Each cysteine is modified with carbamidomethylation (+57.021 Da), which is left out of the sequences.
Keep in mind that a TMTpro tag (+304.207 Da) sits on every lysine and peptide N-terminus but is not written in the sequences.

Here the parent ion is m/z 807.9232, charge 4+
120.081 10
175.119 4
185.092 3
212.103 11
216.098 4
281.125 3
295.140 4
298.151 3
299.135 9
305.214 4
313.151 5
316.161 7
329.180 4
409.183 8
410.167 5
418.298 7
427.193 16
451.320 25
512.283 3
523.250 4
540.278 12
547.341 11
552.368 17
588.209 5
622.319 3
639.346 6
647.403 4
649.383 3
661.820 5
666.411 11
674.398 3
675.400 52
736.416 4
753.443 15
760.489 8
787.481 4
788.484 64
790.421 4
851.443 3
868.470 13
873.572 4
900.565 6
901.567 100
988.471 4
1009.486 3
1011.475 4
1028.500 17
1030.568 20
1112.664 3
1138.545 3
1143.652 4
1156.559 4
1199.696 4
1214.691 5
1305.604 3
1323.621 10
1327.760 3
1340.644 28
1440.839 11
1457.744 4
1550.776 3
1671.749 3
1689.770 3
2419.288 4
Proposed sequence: LEQILPNSQLVFSDPSQCDSNTK - 99%
Mods: only the fixed ones
Formula: C127[13C]14H228N32[15N]4O47S
Calculated monoisotopic mass: 3227.6629 Da
Precursor error: +0.2 ppm
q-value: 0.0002
Measured neutral mass: 3227.664 Da
Residues whose order the peaks leave open: P6-N7, F12-D14, P15-S16
Ions assigned: 120.081 F immonium | 185.092 int(PS) | 212.103 int(PN) | 216.098 int(SQ) | 281.125 int(PNS-H2O) | 295.140 int(PSQ-H2O) | 299.135 int(PNS) | 305.214 cleaved tag | 313.151 int(PSQ) | 329.180 int(SQL) | 418.298 b1 | 427.193 int(PNSQ) | 451.320 y1 | 540.278 int(PNSQL) | 547.341 b2 | 552.368 y2 | 588.209 int(PSQCD) | 639.346 int(PNSQLV) | 647.403 a3 | 649.383 y3-NH3 | 661.820 y9-H2O++ | 666.411 y3 | 675.400 b3 | 736.416 y4-NH3 | 753.443 y4 | 760.489 a4 | 788.484 b4 | 851.443 y5-NH3 | 868.470 y5 | 873.572 a5 | 901.567 b5 | 1011.475 y6-NH3 | 1028.500 y6 | 1112.664 b7 | 1138.545 y7-H2O | 1156.559 y7 | 1199.696 b8 | 1323.621 y9-NH3 | 1327.760 b9 | 1340.644 y9 | 1440.839 b10 | 1671.749 y12-H2O | 1689.770 y12

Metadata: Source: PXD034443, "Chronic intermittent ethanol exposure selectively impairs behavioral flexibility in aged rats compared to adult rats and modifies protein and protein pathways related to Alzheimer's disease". Taxon: Rattus norvegicus. The digesting enzyme was trypsin. MS/MS acquired on Q Exactive HF.